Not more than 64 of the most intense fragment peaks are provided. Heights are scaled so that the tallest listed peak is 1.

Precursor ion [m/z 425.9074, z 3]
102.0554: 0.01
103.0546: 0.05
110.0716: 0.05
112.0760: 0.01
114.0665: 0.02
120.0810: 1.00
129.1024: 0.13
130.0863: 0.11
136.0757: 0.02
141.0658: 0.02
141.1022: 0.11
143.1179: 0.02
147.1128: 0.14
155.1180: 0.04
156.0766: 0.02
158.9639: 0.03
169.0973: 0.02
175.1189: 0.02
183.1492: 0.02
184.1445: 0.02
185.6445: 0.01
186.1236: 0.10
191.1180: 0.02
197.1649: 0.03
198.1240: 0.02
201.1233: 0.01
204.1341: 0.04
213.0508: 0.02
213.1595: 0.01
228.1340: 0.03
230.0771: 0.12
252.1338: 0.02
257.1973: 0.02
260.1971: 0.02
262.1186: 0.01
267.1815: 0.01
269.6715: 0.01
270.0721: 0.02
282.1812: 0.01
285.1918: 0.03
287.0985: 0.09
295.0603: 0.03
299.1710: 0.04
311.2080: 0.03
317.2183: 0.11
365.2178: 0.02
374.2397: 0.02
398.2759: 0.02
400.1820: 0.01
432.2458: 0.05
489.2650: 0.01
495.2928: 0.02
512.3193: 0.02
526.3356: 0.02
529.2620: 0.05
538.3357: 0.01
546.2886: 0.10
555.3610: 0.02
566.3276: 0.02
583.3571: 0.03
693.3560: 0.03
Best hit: [+57.0215]-KVINAFNDGLK (confidence 85%); K[+57.0215]VINAFNDGLK (confidence 5%)
The site of the modification is ambiguous.
Chemical formula: C57H94N16O17
Calculated monoisotopic mass: 1274.6983 Da
Cleavages seen: 10 of 10
Labelled peaks, assuming the first:
120.08: immonium F
129.10: y1-H2O
130.09: y1-NH3
147.11: y1
186.12: b1
213.16: int(VI)
228.13: int(IN)
230.08: int(ND)
257.20: a2
260.20: y2
262.12: int(FN)
267.18: b2-H2O
285.19: b2
287.10: int(NDG)
299.17: int(INA)
317.22: y3
398.28: b3
400.18: int(NDGL)
432.25: y4
495.29: b4-NH3
512.32: b4
529.26: y5-NH3
546.29: y5
555.36: a5
566.33: b5-NH3
583.36: b5
693.36: y6

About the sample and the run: The sample is from Rattus norvegicus. Sample conditions: method: nanoLC-MS/MS, data-dependent acquisition, label-free. Proteins were cut into peptides with trypsin.